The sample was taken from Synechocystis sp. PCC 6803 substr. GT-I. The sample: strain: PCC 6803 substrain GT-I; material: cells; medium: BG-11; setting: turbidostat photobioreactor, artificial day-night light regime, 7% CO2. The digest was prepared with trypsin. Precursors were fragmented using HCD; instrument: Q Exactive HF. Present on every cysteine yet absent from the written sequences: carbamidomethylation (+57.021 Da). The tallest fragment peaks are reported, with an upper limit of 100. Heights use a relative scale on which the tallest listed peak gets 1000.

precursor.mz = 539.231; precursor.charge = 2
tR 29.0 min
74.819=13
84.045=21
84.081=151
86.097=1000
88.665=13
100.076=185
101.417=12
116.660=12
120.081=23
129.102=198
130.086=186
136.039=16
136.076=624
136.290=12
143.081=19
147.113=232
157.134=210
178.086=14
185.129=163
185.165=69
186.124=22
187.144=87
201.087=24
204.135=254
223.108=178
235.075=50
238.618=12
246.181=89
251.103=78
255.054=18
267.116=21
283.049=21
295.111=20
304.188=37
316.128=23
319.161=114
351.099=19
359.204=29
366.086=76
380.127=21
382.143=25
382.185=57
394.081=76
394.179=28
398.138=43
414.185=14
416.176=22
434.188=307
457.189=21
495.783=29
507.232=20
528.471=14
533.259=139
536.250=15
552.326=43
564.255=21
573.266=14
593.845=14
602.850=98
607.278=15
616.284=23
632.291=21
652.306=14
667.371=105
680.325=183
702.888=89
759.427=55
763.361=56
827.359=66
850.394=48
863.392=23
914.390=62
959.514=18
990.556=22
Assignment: YSM(ox)FVN(deam)DGK [99%]
PTMs: oxidation on M3 and deamidation on N6
Molecular formula: C47H68N10O17S
Explained intensity: 53%
Cleavages seen: 8 of 8
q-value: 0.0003
Taxon: Synechocystis sp.
Neutral mass: 1076.447 Da
Assignments:
147.113: y1
204.135: y2
319.161: y3
434.188: y4
533.259: y5
680.325: y6
827.359: y7
414.185: y7++
914.390: y8
251.103: b2
398.138: b3
129.102: y1-H2O
130.086: y1-NH3
186.124: y2-H2O
416.176: y4-H2O
763.361: y7-CH4SO
382.185: y7-CH4SO++
850.394: y8-CH4SO
380.127: b3-H2O
223.108: a2
507.232: p-CH4SO++
235.075: int(SM(ox))
267.116: int(M(ox)F-CO)
295.111: int(M(ox)F)
382.143: int(SM(ox)F)
394.179: int(M(ox)FV)
84.081: imm(K-NH3)
120.081: imm(F)
136.076: imm(Y)